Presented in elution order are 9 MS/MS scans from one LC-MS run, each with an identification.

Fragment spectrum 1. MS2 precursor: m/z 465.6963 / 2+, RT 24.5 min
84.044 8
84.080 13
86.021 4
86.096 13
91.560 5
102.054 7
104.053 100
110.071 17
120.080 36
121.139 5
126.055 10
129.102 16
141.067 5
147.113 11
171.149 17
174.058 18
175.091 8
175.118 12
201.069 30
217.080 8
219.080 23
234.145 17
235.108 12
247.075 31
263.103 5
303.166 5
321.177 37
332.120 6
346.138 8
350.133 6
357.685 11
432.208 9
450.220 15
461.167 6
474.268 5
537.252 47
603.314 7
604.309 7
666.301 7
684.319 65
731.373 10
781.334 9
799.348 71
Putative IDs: {"MDFSESSK": 0.99}
Modified residues: none
Calculated monoisotopic mass: 929.3800 Da
Order not fixed by the main ion series: none
Ions assigned: y1 at 147.113; y2 at 234.145; y3 at 321.177; y4 at 450.220; y5 at 537.252; y6 at 684.319; y7 at 799.348; b2 at 247.075; y1-H2O at 129.102; y3-H2O at 303.166; y4-H2O at 432.208; y7-H2O at 781.334; a2 at 219.080; SE internal at 217.080; FS internal at 235.108; DF internal at 263.103; DFS internal at 350.133; E-H2O immonium at 84.044; K-NH3 immonium at 84.080; E immonium at 102.054; M immonium at 104.053; F immonium at 120.080

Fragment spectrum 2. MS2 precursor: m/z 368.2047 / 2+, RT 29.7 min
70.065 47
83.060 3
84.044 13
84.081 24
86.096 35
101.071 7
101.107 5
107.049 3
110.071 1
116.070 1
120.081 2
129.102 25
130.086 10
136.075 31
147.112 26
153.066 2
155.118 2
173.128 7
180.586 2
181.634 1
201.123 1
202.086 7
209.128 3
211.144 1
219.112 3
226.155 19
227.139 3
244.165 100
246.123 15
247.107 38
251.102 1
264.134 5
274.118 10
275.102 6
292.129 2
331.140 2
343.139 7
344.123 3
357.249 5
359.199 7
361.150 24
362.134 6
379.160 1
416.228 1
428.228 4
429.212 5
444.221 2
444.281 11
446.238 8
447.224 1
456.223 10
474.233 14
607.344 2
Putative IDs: {"AGYTVPK": 0.90}
Modified residues: none
Calculated monoisotopic mass: 734.3963 Da
Order not fixed by the main ion series: A1-G2, T4-V5
Ions assigned: y1 at 147.112; y2 at 244.165; y4 at 444.281; y5 at 607.344; b3 at 292.129; y1-H2O at 129.102; y1-NH3 at 130.086; y2-H2O at 226.155; y2-NH3 at 227.139; b3-H2O at 274.118; b5-H2O at 474.233; a2 at 101.071; a3 at 264.134; parent-H2O++ at 359.199; TV-CO internal at 173.128; TV internal at 201.123; P immonium at 70.065; K-NH3 immonium at 84.081; K immonium at 101.107; Y immonium at 136.075

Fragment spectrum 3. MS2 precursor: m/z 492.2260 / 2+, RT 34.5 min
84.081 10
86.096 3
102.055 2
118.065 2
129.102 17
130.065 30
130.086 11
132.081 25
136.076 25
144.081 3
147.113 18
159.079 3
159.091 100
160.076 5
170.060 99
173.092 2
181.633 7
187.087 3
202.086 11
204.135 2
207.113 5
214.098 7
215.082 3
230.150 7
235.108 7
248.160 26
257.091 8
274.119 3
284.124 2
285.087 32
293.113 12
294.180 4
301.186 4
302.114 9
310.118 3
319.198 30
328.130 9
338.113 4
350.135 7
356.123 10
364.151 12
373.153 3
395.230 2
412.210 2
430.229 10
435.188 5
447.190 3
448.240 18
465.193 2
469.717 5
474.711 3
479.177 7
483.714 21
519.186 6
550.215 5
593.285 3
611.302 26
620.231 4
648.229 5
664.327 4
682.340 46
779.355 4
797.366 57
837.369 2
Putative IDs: {"WDAYEATK": 0.99}
Modified residues: none
Calculated monoisotopic mass: 982.4396 Da
Order not fixed by the main ion series: none
Ions assigned: y1 at 147.113; y2 at 248.160; y3 at 319.198; y4 at 448.240; y5 at 611.302; y6 at 682.340; y7 at 797.366; b2 at 302.114; b3 at 373.153; y1-H2O at 129.102; y1-NH3 at 130.086; y2-H2O at 230.150; y3-H2O at 301.186; y4-H2O at 430.229; y6-H2O at 664.327; y7-H2O at 779.355; a2 at 274.119; parent-NH3++ at 483.714; AT internal at 173.092; AY-CO internal at 207.113; AY internal at 235.108; YE internal at 293.113; DAY internal at 350.135; AYE internal at 364.151; AYEA internal at 435.188; DAYE internal at 479.177; K-NH3 immonium at 84.081; E immonium at 102.055; Y immonium at 136.076; W immonium at 159.091

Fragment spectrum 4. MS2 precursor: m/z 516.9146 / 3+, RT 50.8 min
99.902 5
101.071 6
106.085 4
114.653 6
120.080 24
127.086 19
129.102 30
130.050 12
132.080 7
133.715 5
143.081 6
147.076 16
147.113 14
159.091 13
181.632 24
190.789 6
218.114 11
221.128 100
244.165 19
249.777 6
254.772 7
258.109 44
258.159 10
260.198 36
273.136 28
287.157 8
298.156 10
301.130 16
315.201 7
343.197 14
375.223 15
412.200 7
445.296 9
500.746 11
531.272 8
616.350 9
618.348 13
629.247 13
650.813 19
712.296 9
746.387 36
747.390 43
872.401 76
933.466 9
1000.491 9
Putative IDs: {"TFNWKPEDTDAPK": 0.99}
Modified residues: none
Calculated monoisotopic mass: 1547.7256 Da
Order not fixed by the main ion series: T1-F2, N3-W4, P6-D8, T9-D10
Ions assigned: y1 at 147.113; y2 at 244.165; y3 at 315.201; y5 at 531.272; y8 at 872.401; y9 at 1000.491; y9++ at 500.746; y11++ at 650.813; y1-H2O at 129.102; a2 at 221.128; F immonium at 120.080; W immonium at 159.091

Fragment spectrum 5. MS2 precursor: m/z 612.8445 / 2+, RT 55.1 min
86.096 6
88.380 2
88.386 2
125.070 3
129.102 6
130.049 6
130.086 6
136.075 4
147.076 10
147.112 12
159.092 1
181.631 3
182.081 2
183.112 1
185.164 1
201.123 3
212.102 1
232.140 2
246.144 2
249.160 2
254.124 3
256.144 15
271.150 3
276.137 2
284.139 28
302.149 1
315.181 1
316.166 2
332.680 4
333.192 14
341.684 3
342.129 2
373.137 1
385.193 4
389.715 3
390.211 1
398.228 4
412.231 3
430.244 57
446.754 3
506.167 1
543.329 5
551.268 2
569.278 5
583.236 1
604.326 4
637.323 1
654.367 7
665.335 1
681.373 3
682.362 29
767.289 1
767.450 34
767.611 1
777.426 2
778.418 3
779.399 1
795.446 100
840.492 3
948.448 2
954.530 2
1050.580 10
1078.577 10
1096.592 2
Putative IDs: {"NRNPSLLPWK": 0.99}
Modified residues: none
Calculated monoisotopic mass: 1223.6775 Da
Order not fixed by the main ion series: N1-R2, P4-S5
Ions assigned: y1 at 147.112; y2 at 333.192; y3 at 430.244; y4 at 543.329; y7 at 840.492; y8 at 954.530; b2 at 271.150; b3 at 385.193; b5 at 569.278; b6 at 682.362; b6++ at 341.684; b7 at 795.446; b7++ at 398.228; b8++ at 446.754; b9 at 1078.577; y1-H2O at 129.102; y1-NH3 at 130.086; y2-H2O at 315.181; y2-NH3 at 316.166; y3-H2O at 412.231; b2-NH3 at 254.124; b5-H2O at 551.268; b5-H2O++ at 276.137; b6-NH3 at 665.335; b6-H2O++ at 332.680; b7-H2O at 777.426; b7-NH3 at 778.418; b7-NH3++ at 389.715; a6 at 654.367; a7 at 767.450; a9 at 1050.580; parent-NH3++ at 604.326; SL-H2O internal at 183.112; SL internal at 201.123; NP internal at 212.102; PW-CO internal at 256.144; PW internal at 284.139; L/I immonium at 86.096; W immonium at 159.092

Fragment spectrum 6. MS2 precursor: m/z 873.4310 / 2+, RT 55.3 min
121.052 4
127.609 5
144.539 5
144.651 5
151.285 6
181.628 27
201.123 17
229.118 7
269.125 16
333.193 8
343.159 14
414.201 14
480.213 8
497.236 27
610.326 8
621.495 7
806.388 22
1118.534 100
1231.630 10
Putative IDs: {"DINATIPTNPSSETASK": 0.90}
Modified residues: none
Calculated monoisotopic mass: 1744.8479 Da
Order not fixed by the main ion series: D1-I2, P7-N9, P10-K17
Ions assigned: y8 at 806.388; y11 at 1118.534; y12 at 1231.630; b2 at 229.118; b3 at 343.159; b4 at 414.201; b5-H2O at 497.236; b6-H2O at 610.326; a2 at 201.123

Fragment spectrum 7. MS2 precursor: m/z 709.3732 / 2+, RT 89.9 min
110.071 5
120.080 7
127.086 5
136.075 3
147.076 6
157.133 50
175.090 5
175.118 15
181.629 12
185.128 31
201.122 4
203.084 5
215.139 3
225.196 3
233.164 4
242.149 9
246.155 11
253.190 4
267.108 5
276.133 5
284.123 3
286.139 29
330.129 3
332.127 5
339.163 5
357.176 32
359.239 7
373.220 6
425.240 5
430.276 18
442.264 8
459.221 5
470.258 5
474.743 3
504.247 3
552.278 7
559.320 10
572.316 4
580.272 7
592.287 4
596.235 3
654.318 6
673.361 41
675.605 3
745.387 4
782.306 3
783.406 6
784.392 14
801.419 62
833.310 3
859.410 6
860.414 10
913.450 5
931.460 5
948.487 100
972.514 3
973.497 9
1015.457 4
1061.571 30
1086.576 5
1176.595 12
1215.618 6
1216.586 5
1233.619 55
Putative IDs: {"ALGDLFQNEALAR": 0.99}
Modified residues: none
Calculated monoisotopic mass: 1416.7361 Da
Order not fixed by the main ion series: A1-L2
Ions assigned: y1 at 175.118; y2 at 246.155; y3 at 359.239; y4 at 430.276; y5 at 559.320; y6 at 673.361; y7 at 801.419; y8 at 948.487; y8++ at 474.743; y9 at 1061.571; y10 at 1176.595; y11 at 1233.619; b2 at 185.128; b3 at 242.149; b4 at 357.176; b5 at 470.258; b7 at 745.387; y7-H2O at 783.406; y7-NH3 at 784.392; y8-NH3 at 931.460; y11-H2O at 1215.618; y11-NH3 at 1216.586; b4-H2O at 339.163; a2 at 157.133; a5 at 442.264; FQ internal at 276.133; LGD internal at 286.139; DLFQ internal at 504.247; F immonium at 120.080

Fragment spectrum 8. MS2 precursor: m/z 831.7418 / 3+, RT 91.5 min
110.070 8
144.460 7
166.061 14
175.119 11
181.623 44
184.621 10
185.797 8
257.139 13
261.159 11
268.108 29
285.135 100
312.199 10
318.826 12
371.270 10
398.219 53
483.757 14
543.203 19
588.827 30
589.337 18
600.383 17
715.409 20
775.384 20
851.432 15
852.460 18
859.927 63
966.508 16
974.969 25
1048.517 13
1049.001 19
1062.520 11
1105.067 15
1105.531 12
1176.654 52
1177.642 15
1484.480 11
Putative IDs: {"FHLFTEPNSEDPLNHDAAAVLR": 0.90}
Modified residues: none
Calculated monoisotopic mass: 2492.2084 Da
From protein: NEDD8-conjugating enzyme Ubc12 (RCE1, Q9SDY5)
Order not fixed by the main ion series: F1-H2, T5-E6, P7-D11, P12-L13, A17-L21
Ions assigned: y1 at 175.119; y6 at 600.383; y7 at 715.409; y8 at 852.460; y9 at 966.508; y9++ at 483.757; y11 at 1176.654; y11++ at 588.827; y16++ at 859.927; y18++ at 974.969; y19++ at 1048.517; y20++ at 1105.067; b2 at 285.135; b3 at 398.219; b6 at 775.384; a2 at 257.139; LF internal at 261.159; PNSED internal at 543.203; H immonium at 110.070

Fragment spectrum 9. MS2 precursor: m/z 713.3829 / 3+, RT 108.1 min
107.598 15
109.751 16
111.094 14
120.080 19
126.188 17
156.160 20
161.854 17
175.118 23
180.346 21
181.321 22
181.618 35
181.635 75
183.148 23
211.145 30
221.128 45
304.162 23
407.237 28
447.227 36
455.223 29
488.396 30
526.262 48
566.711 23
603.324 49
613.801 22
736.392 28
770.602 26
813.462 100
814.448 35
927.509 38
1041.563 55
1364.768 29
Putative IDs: {"TFPQTQAPIINNPLLWER": 0.90}
Modified residues: none
Calculated monoisotopic mass: 2137.1320 Da
Order not fixed by the main ion series: T1-A7, P8-I10, P13-L14, L15-W16
Ions assigned: y1 at 175.118; y2 at 304.162; y4 at 603.324; y6 at 813.462; y6++ at 407.237; y7 at 927.509; y8 at 1041.563; y11 at 1364.768; a2 at 221.128; PI-CO internal at 183.148; PI internal at 211.145; PQTQ internal at 455.223; PQTQA internal at 526.262; F immonium at 120.080

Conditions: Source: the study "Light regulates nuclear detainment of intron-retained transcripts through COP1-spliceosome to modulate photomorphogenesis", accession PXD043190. Species: Arabidopsis thaliana. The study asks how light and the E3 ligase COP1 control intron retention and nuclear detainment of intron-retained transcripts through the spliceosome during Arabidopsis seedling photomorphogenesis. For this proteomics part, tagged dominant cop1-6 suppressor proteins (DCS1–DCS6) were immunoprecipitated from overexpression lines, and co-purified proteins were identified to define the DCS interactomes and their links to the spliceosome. Conditions of this sample: genotype: DCS2 overexpression (YFP tag); treatment: immunoprecipitation bait DCS2 (YFP tag). Proteins were cut into peptides with trypsin. Instrument: Orbitrap Fusion; fragmentation: HCD.